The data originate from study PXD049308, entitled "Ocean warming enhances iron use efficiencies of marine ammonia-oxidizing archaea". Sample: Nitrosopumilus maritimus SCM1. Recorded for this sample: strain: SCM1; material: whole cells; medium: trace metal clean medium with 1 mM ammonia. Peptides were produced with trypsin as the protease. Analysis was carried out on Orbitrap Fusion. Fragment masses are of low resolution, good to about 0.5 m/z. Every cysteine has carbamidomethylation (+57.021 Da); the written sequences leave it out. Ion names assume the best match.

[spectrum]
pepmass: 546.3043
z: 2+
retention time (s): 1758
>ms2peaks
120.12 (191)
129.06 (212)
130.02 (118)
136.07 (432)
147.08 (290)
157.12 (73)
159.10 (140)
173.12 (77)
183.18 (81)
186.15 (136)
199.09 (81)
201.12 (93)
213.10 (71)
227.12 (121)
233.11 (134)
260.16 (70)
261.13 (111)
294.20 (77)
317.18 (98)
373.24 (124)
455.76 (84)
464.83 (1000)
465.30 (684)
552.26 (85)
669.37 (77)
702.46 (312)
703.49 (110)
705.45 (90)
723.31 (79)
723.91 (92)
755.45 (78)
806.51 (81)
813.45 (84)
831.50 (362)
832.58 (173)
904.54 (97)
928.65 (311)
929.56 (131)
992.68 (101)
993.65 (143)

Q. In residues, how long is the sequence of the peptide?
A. Its length is 9 residues.

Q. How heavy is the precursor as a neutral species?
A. 1090.594 Da, i.e. (m/z − 1.00728) × 2.

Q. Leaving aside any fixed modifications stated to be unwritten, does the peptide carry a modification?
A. No.

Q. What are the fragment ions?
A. y1 +K = 147.08; y2 +L = 260.16; y3 +L = 373.24; y6 +SLE = 702.46; y7 +E = 831.50; y8 +P = 928.65; y8^2 = 464.83; b2 +YP = 261.13; y1-H2O = 129.06; y7-H2O = 813.45; y8-H2O^2 = 455.76; a2 = 233.11; y6 iso1 = 703.49; y7 iso1 = 832.58; y8 iso1 = 929.56

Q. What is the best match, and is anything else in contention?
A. YPESLELLK
Confidence: 99%